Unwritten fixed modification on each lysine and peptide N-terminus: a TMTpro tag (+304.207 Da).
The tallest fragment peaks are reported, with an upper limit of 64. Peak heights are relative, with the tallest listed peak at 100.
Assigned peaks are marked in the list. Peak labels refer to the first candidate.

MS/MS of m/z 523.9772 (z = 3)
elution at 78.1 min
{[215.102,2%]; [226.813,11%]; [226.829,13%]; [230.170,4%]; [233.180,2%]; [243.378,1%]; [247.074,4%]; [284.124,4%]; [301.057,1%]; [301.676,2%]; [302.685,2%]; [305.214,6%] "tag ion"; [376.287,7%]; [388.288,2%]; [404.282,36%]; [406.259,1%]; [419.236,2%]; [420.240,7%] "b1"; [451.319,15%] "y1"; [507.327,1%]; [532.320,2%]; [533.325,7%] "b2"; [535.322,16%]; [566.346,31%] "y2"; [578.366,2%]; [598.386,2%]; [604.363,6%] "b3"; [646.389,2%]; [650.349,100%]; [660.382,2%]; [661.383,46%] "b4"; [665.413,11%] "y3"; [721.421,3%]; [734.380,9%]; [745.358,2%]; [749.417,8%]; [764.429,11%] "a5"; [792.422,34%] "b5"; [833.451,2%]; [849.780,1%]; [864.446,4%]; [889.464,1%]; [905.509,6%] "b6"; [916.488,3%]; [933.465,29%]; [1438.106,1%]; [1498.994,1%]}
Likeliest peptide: DLAGMLVDK (0.99)
Modifications: only the fixed ones; Chemical formula: C57[13C]14H122N12[15N]4O20S; Calculated mass: 1568.9093 Da; Mass error: +0.3 ppm; Backbone bonds with an ion: 8 of 8; From protein: Probable chemoreceptor glutamine deamidase CheD (cheB, Q6MQ99); Position in protein: 284-292; Precursor neutral mass: 1568.910 Da

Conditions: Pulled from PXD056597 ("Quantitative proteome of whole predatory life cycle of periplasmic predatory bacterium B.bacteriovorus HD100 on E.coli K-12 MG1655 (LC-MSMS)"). The sample comes from Bdellovibrio bacteriovorus HD100. Conditions of this sample: strain: HD100 and K-12 MG1655; material: cell pellet; genotype: wild type; medium: Ca/HEPES buffer. Protein digestion was performed with trypsin. Measurements were performed with Orbitrap Fusion Lumos as the instrument.